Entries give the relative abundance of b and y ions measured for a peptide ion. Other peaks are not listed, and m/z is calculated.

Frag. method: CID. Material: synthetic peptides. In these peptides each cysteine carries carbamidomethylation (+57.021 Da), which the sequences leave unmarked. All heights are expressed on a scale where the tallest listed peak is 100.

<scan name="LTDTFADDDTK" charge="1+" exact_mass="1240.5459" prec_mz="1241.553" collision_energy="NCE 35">
<mz>363.187 478.214 578.282 593.241 649.319 664.278 764.346 811.347 879.373 912.395 994.400 1027.422 1095.448 1128.469</mz>
<ab>3 18 11 18 8 26 10 22 22 100 56 33 16 5</ab>
<ann>"y3" "y4" "b5" "y5" "b6" "y6" "b7" "y7" "b8" "y8" "b9" "y9" "b10" "y10"</ann>
</scan>

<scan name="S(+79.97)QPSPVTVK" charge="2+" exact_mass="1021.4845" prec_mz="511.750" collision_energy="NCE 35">
<mz>296.064 347.229 364.221 480.149 543.350 630.382 676.270 727.435 876.386</mz>
<ab>15 4 21 5 5 5 2 100 1</ab>
<ann>"b2" "y3" "y7++" "b4" "y5" "y6" "b6" "y7" "b8"</ann>
</scan>

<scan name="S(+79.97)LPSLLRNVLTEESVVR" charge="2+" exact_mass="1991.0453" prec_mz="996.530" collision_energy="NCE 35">
<mz>460.288 589.330 651.362 707.904 718.373 764.446 819.421 847.444 856.489 909.474 913.031 932.505 961.487 1031.573 1060.555 1145.616 1173.639 1403.729 1532.772 1817.941</mz>
<ab>12 12 4 5 3 2 4 14 100 1 56 9 2 3 1 3 2 3 3 2</ab>
<ann>"y4" "y5" "y11++" "y12++" "y6" "y13++" "y7" "b7" "y15++" "b16++" "y16++" "y8" "b8" "y9" "b9" "y10" "b10" "b12" "b13" "b16"</ann>
</scan>

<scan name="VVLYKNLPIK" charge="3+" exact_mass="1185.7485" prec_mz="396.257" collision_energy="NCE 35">
<mz>199.144 357.250 438.271 494.813 544.347</mz>
<ab>9 3 4 100 11</ab>
<ann>"b2" "y3" "y7++" "y8++" "y9++"</ann>
</scan>

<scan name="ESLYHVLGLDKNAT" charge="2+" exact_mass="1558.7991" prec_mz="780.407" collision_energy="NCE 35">
<mz>305.146 330.166 416.232 433.241 493.229 534.296 548.267 564.290 615.828 628.338 630.288 661.352 672.370 685.359 715.886 718.373 720.878 729.357 831.457 842.441 899.462 930.525 1012.546 1067.584 1127.573 1230.648 1255.668</mz>
<ab>1 2 1 10 2 5 12 1 5 3 10 7 2 31 8 30 100 30 23 34 7 13 27 17 21 4 9</ab>
<ann>"y3" "b3" "y8++" "y4" "b4" "y10++" "y5" "b10++" "y11++" "b11++" "b5" "y6" "y12++" "b12++" "y13++" "y7" "b13++" "b6" "y8" "b7" "b8" "y9" "b9" "y10" "b10" "y11" "b11"</ann>
</scan>

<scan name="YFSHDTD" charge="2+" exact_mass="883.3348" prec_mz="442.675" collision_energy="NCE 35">
<mz>134.045 235.092 244.093 311.139 325.632 350.119 361.143 376.156 398.171 487.178 535.230 574.210 650.257 721.279 751.305</mz>
<ab>4 8 1 27 2 3 3 26 10 4 5 100 13 21 19</ab>
<ann>"y1" "y2" "y4++" "b2" "b5++" "y3" "y6++" "b6++" "b3" "y4" "b4" "y5" "b5" "y6" "b6"</ann>
</scan>

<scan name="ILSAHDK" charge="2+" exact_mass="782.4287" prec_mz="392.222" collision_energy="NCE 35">
<mz>147.113 227.175 262.140 279.138 314.207 335.680 399.199 470.236 522.303 557.268 637.330 670.352</mz>
<ab>2 23 3 3 3 6 2 4 3 100 4 11</ab>
<ann>"y1" "b2" "y2" "y5++" "b3" "y6++" "y3" "y4" "b5" "y5" "b6" "y6"</ann>
</scan>

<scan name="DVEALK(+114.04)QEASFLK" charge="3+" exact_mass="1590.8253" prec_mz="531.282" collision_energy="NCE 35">
<mz>215.103 260.197 344.145 385.706 407.265 411.721 415.182 449.735 494.297 514.256 549.775 565.334 589.332 593.291 624.851 689.372 694.377 723.367 770.404 822.436</mz>
<ab>15 1 5 2 2 6 7 4 6 8 1 10 9 2 16 100 13 4 3 3</ab>
<ann>"b2" "y2" "b3" "b6++" "y3" "y7++" "b4" "b7++" "y4" "b8++" "b9++" "y5" "y9++" "b10++" "y10++" "y11++" "y6" "b12++" "b6" "y7"</ann>
</scan>

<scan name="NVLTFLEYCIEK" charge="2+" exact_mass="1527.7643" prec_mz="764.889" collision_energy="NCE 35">
<mz>276.155 327.203 389.239 428.250 549.270 551.268 575.319 601.792 658.334 688.403 707.868 712.333 817.445 841.376 954.460 980.509 1101.529 1140.539 1202.576 1253.623 1315.660 1382.666</mz>
<ab>5 26 13 23 70 3 8 2 31 32 4 80 29 83 90 31 81 14 100 13 87 28</ab>
<ann>"y2" "b3" "y3" "b4" "y4" "y8++" "b5" "y9++" "y10++" "b6" "y11++" "y5" "b7" "y6" "y7" "b8" "y8" "b9" "y9" "b10" "y10" "b11"</ann>
</scan>